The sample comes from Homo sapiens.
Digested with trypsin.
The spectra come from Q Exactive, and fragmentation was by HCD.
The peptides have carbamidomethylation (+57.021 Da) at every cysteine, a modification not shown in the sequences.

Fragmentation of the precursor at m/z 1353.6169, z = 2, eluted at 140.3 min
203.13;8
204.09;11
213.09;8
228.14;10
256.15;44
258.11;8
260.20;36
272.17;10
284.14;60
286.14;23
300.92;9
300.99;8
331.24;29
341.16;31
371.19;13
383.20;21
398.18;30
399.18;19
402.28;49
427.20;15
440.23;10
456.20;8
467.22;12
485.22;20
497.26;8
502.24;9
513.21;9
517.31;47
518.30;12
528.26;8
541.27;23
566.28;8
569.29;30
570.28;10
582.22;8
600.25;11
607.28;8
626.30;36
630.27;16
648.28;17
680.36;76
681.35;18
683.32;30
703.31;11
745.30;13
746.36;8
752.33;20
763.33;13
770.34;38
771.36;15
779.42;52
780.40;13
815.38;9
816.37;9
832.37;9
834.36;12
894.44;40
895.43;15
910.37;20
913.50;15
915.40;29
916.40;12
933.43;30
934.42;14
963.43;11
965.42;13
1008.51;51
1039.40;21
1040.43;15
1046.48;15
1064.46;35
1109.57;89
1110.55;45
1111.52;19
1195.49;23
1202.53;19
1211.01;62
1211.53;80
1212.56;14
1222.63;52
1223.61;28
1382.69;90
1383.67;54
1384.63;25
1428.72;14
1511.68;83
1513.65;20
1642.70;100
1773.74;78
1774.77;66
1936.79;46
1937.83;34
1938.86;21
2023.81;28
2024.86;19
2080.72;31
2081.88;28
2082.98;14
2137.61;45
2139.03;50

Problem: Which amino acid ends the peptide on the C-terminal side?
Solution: Lysine (K).

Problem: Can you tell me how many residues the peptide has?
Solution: 24 residues long.

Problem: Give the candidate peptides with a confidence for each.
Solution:
  VADPWGGSYMMECLTNDVYDAALK [confident]

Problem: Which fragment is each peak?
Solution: y2 260.20 | b3 286.14 | y3 331.24 | internal-PWG 341.16 | b4 383.20 | internal-PWGG 398.18 | y4 402.28 | internal-PWGGS 485.22 | y5 517.31 | b5 569.29 | b6 626.30 | internal-PWGGSY 648.28 | y6 680.36 | b7 683.32 | b8-H2O 752.33 | b8 770.34 | y7 779.42 | y8 894.44 | b9-H2O 915.40 | y9 1008.51 | b10 1064.46 | y10 1109.57 | b11 1195.49 | y21-NH3^2 1202.53 | y11 1222.63 | y12 1382.69 | y13 1511.68

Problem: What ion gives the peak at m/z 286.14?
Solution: m/z 286.14 = b3; the first 3 residues (VAD), charge 1+.

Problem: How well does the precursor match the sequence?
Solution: From the calculated m/z, 1353.5979, an error of +14.1 ppm follows.

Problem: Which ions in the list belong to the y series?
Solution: y2, y3, y4, y5, y6, y7, y8, y9, y10, y11, y12 and y13.

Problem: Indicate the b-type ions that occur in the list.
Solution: b3, b4, b5, b6, b7, b8, b10 and b11.